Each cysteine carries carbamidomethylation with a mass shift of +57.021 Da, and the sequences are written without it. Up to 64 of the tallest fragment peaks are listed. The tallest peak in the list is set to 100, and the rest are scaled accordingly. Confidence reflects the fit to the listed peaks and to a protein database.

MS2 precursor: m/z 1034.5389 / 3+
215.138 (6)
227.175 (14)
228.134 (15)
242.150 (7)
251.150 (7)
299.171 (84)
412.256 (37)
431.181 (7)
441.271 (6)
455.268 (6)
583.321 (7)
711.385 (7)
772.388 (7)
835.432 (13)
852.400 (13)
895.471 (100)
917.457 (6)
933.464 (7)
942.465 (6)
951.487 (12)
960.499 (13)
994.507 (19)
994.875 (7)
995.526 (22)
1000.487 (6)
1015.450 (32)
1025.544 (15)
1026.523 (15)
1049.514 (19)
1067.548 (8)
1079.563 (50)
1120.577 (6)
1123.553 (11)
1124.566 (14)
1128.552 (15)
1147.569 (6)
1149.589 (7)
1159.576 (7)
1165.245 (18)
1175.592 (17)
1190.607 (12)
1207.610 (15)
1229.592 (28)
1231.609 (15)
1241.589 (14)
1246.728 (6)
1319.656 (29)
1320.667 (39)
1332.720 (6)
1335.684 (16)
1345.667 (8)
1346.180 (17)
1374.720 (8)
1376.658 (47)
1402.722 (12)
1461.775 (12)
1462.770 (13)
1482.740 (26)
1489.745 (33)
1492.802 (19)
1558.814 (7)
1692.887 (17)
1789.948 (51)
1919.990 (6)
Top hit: AQVIIN(deam)ITDVDEPPIFQQPFYHFQLK
Certainty: 0.60
Alternatives: AQVIINITDVDEPPIFQQPFYHFQLK with an M+1 precursor (prob. 0.30)
The 1 Da shift has two readings: isotope or deamidation.
Taxon: Homo sapiens
Assignments for the leading candidate: 895.471 y14 2+, 299.171 b3, 1789.948 y14, 1079.563 y8, 412.256 b4, 1489.745 b14-NH3, 1482.740 y11, 1346.180 y22 2+ 13C, 1692.887 y13, 1335.684 y10, 1207.610 y9, 1231.609 y20 2+, 228.134 int(QV), 1124.566 y18 2+, 227.175 int(II), 835.432 y6, 1190.607 y9-NH3, 951.487 y15-NH3 2+, 1345.667 y22 2+, 711.385 int(PPIFQQ), 242.150 int(QL), 583.321 int(PPIFQ), 215.138 int(IT), 441.271 int(VIIN(deam))

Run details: The origin of the sample is Homo sapiens. Conditions of this sample: material: lung tissue; clinical group: lung adenocarcinoma tumor; method: nanoLC-MS/MS, Q Exactive Plus, data-dependent, label-free. For digestion, trypsin was used. Dissociation method: HCD.